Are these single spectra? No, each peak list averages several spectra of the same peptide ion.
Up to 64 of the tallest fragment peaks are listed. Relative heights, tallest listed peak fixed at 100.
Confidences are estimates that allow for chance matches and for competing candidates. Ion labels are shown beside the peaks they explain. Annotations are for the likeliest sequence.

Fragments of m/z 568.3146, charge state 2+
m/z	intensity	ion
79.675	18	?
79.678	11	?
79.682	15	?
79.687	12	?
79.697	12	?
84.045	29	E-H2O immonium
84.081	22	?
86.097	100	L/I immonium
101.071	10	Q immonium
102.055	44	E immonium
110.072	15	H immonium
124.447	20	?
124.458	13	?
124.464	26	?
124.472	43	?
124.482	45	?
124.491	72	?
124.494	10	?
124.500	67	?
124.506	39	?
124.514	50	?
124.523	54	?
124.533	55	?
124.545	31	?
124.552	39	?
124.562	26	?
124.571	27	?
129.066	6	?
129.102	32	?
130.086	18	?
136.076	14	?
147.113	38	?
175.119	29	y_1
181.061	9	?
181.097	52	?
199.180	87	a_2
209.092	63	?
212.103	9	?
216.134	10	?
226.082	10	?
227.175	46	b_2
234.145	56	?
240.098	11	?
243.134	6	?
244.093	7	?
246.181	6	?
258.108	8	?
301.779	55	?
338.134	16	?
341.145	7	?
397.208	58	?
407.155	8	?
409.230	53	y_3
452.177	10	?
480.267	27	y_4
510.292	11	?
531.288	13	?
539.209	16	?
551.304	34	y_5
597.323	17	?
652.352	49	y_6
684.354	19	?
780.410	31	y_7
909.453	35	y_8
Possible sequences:
1. LLEQTAAPHR, firm
Modified residues: none
Chemical formula: C49H82N16O15
Calculated mass: 1134.6146 Da
Bond coverage: 7 of 9
Source protein: Sensor protein KdpD (kdpD, P21865)
Position in protein: 13-22

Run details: Sample from Escherichia coli. Fragmented using HCD.